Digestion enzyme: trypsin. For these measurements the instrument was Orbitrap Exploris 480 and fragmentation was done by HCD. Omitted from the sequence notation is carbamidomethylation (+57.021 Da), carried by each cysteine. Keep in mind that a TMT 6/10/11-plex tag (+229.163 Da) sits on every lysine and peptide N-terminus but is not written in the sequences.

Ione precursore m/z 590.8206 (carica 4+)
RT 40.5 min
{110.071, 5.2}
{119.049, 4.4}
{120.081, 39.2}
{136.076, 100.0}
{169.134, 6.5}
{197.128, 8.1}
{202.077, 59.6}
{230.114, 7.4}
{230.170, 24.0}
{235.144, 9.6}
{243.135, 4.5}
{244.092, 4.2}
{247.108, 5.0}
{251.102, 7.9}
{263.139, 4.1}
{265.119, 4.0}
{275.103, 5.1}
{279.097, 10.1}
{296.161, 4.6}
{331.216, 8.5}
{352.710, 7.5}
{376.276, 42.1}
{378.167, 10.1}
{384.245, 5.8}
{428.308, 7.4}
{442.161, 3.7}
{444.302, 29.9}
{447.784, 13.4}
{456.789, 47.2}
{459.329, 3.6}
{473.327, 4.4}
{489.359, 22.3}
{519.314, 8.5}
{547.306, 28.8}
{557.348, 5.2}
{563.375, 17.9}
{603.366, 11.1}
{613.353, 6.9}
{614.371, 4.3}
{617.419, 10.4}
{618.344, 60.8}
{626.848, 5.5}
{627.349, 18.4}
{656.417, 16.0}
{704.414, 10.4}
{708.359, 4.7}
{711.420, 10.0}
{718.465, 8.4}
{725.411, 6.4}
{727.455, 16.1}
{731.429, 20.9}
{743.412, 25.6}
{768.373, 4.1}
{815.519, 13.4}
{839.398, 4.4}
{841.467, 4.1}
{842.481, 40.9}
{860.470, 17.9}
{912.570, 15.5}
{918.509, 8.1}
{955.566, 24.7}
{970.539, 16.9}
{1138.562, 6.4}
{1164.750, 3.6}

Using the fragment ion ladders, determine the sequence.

The precursor m/z of 590.8206 at charge 4+ translates to a neutral mass of 2359.253 Da.

y series, C-terminal residue first, counted from water plus a proton (19.018):
y1 376.276: +357.258 = K(+229.16)
y2 489.359: +113.083 = L/I
y3 617.419: +128.060 = Q
y4 718.465: +101.046 = T
y5 815.519: +97.054 = P
y6 912.570: +97.051 = P
The last y ion falls 1447.69 short of MH+, which corresponds to a gap that this step does not resolve

b series, N-terminal end first, starting from the mass of a proton (1.007):
b2 384.245: +383.238 = a mass that would fit G + P, after taking off the terminal +229.16
b3 547.306: +163.061 = Y
b4 618.344: +71.038 = A
b5 731.429: +113.085 = L/I
b6 860.470: +129.041 = E
b8 1138.562: +278.092 = a mass that would fit D + Y, or F + M, or M + M(+15.99)

Between the cleavages of b 1138.562 and y 912.570, by the precursor mass: 310.14 = a mass that would fit F + Y

Together the steps give [gap 383.238]YALE[gap 278.092][gap 310.14]PPTQLK, with each open stretch written as its mass. Read L as L or I.

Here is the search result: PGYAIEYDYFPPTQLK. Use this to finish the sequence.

Gap 383.238 -> (+229.16)-PG (383.237)
Gap 278.092 -> YD (278.090)
Gap 310.14 -> YF (310.132)
Whole peptide: calculated 2359.251 Da, measured 2359.253.

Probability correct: 0.99
Ion assignments:
imm. F	120.08
imm. Y	136.08
int TQ	230.11
cleaved tag	230.17
int IE	243.14
int YD-28	251.10
int YD	279.10
int PPT	296.16
y1	376.28
b2	384.25
int YDY	442.16
y6-18^2	447.78
y6^2	456.79
y2	489.36
a3	519.31
b3	547.31
y3	617.42
b4	618.34
y4	718.47
b5	731.43
y5	815.52
b6	860.47
y6	912.57
b8	1138.56